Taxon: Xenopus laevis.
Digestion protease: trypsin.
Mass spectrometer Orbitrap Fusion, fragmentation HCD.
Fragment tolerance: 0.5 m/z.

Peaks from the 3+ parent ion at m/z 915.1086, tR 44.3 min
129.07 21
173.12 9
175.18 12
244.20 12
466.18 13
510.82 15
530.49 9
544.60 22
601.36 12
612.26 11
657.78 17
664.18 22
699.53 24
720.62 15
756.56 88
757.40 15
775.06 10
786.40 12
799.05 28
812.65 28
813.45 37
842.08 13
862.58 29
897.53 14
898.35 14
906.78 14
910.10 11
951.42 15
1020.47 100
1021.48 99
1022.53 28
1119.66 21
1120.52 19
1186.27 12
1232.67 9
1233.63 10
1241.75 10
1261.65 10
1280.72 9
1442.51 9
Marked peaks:
ion	m/z
y(1) +R	175.18
y(4) +FSG	466.18
y(9)	1020.47
y(9)++	510.82
y(10) +V	1119.66
y(11) +I	1232.67
y(22)++	1186.27
b(10)	897.53
b(14)++	699.53
b(15)++ +N	756.56
b(17)++ +IV	862.58
y(6)-H2O	664.18
a(3) or b(6)++	244.20
Peptide: LASTGGSEHGAYEHNIVPLQTDFSGR
Probability: 0.90
PTMs: none
Calculated monoisotopic mass: 2742.2998 Da
Precursor error: +1.5 ppm
Cleavages seen: 8 of 25
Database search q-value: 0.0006
Source protein: Integrator complex subunit 14 (ints14.S, A0A1L8GSI6)
Species: Xenopus laevis
Neutral mass: 2742.304 Da
Stretches of unproven order: L1-T4, G5-G10, A11-H14, P18-D22, F23-G25